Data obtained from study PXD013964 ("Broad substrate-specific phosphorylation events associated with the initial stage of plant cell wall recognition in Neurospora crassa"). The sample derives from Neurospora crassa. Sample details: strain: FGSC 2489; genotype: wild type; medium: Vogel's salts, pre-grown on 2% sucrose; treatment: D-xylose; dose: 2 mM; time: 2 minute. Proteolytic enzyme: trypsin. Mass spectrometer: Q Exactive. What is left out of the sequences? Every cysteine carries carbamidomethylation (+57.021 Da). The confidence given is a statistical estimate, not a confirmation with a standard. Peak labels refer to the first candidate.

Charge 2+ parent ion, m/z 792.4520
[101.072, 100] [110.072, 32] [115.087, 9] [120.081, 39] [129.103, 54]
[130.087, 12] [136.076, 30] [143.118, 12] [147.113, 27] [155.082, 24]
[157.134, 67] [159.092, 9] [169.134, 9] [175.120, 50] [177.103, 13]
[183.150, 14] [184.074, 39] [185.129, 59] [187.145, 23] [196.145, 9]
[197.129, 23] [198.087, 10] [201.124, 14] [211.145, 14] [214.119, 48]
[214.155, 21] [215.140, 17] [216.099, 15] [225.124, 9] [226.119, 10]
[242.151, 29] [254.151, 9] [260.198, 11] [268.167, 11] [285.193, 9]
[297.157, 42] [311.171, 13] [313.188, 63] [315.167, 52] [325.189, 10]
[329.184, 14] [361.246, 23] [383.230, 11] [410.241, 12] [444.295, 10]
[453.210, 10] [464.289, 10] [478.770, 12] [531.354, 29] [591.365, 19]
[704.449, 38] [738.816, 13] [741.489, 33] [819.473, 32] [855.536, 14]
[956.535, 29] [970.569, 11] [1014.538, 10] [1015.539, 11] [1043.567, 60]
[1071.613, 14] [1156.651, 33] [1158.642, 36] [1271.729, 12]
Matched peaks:
* 175.120 = y1
* 444.295 = y4
* 591.365 = y5
* 704.449 = y6
* 819.473 = y7
* 410.241 = y7++
* 956.535 = y8
* 478.770 = y8++
* 1043.567 = y9
* 1156.651 = y10
* 214.119 = b2
* 315.167 = b3
* 297.157 = b3-H2O
* 311.171 = NTL-H2O internal
* 329.184 = NTL internal
* 453.210 = LSHD internal
* 110.072 = imm. H
* 120.081 = imm. F
Best match: VNTLLSHDIFGIVR
Est. probability: 0.99
Alternatives: none
Chemical formula: C72H118N20O20 | Calculated monoisotopic mass: 1582.8831 Da | Precursor error: +4.0 ppm | Matched intensity: 35% | Organism: Neurospora crassa | Precursor neutral mass: 1582.889 Da | Order not fixed by the main ion series: V1-N2, G11-V13
Probably co-isolated: ALQLSTDNPLGLTLK (2+), giving y1 147.113, b2 185.129, y2 260.198, b3 313.188, y3 361.246, y5 531.354, y7 741.489, y8 855.536, y10 1071.613, y11 1158.642, y12 1271.729